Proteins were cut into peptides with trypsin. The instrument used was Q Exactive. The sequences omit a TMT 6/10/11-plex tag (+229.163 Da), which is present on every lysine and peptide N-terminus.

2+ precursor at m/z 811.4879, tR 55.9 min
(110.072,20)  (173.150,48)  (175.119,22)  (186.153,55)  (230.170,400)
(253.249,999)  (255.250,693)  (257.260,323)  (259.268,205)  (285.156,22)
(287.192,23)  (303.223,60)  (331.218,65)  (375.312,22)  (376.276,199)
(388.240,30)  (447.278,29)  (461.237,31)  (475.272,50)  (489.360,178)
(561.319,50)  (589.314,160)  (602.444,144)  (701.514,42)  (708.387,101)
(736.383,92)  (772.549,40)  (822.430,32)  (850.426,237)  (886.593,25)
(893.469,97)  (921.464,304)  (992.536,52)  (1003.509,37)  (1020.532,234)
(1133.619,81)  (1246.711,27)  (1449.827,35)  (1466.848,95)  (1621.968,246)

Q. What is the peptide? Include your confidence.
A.
* TGSNFNAVILK 0.99

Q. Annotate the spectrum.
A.
m/z 230.170: intact tag
m/z 285.156: int. NAV
m/z 303.223: a1
m/z 331.218: b1
m/z 376.276: y1
m/z 388.240: b2
m/z 447.278: a3
m/z 475.272: b3
m/z 489.360: y2
m/z 561.319: a4
m/z 589.314: b4
m/z 602.444: y3
m/z 701.514: y4
m/z 708.387: a5
m/z 736.383: b5
m/z 772.549: y5
m/z 822.430: a6
m/z 850.426: b6
m/z 886.593: y6
m/z 893.469: a7
m/z 921.464: b7
m/z 992.536: a8
m/z 1003.509: b8-NH3
m/z 1020.532: b8
m/z 1133.619: b9
m/z 1246.711: b10
m/z 1621.968: parent

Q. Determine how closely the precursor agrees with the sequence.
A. By calculation the m/z is 811.4875, which means an error of +0.5 ppm.

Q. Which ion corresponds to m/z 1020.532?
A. The peak at m/z 1020.532 is b8: the first 8 residues (TGSNFNAV), charge 1+.